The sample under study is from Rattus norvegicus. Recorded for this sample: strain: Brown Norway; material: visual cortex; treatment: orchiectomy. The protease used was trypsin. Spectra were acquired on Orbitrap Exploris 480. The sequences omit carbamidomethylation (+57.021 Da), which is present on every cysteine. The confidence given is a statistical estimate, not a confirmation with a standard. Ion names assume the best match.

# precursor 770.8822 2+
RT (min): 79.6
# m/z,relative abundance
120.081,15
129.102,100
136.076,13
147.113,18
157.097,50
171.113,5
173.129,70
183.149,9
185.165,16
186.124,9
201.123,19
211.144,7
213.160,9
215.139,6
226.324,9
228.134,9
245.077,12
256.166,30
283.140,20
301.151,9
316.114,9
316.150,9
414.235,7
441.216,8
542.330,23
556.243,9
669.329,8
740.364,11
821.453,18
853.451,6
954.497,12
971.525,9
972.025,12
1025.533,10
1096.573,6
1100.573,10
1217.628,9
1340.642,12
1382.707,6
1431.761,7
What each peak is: 129.102 = y1-H2O | 136.076 = Imm-Y | 147.113 = y1 | 173.129 = a2 | 201.123 = b2 | 316.114 = internal-DEA | 316.150 = b3 | 441.216 = y3 | 556.243 = y4 | 669.329 = y5 | 740.364 = y6 | 853.451 = y7 | 954.497 = y8 | 1025.533 = y9 | 1096.573 = y10 | 1340.642 = y12
Ranked matches:
  TVDEAATLALDYMK - 99%
Calculated mass: 1539.7491 Da; Precursor mass error: +0.5 ppm; Bonds covered: 11 of 13; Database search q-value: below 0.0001; Species: Rattus norvegicus; Observed mass: 1539.750 Da